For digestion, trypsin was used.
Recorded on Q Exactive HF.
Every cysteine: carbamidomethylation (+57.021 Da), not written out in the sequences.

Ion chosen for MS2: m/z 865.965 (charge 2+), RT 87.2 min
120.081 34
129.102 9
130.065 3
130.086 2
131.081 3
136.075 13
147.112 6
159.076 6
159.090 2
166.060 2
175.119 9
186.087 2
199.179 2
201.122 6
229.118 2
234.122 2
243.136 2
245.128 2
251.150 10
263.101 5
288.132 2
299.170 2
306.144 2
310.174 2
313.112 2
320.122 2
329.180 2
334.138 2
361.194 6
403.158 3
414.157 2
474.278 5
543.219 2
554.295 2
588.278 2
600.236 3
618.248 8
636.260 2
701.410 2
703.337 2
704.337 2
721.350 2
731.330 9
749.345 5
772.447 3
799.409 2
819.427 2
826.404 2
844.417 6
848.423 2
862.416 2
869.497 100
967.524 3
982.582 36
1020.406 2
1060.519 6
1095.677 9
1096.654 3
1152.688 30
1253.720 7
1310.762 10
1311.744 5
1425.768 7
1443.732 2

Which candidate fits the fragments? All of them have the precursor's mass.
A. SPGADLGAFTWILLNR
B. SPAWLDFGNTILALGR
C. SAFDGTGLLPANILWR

Answer: C
The b and y ions that match come to 1 for A, 1 for B and 17 for C.

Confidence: 0.99
Assignments: y1 = 175.12, y2 = 361.19, y3 = 474.28, y5 = 701.41, y6 = 772.45, y7 = 869.50, y8 = 982.58, y9 = 1095.68, y10 = 1152.69, y11 = 1253.72, y12 = 1310.76, y13 = 1425.77, b2 = 159.08, b3 = 306.14, b7 = 636.26, b8 = 749.35, b9 = 862.42, b3-18 = 288.13, b4-18 = 403.16, b7-18 = 618.25, b8-18 = 731.33, b9-18 = 844.42, a2 = 131.08, a8 = 721.35, int(AN) = 186.09, int(FD) = 263.10, int(ANI) = 299.17, int(FDG) = 320.12, int(GTGL) = 329.18, int(AFD) = 334.14, immonium F = 120.08, immonium W = 159.09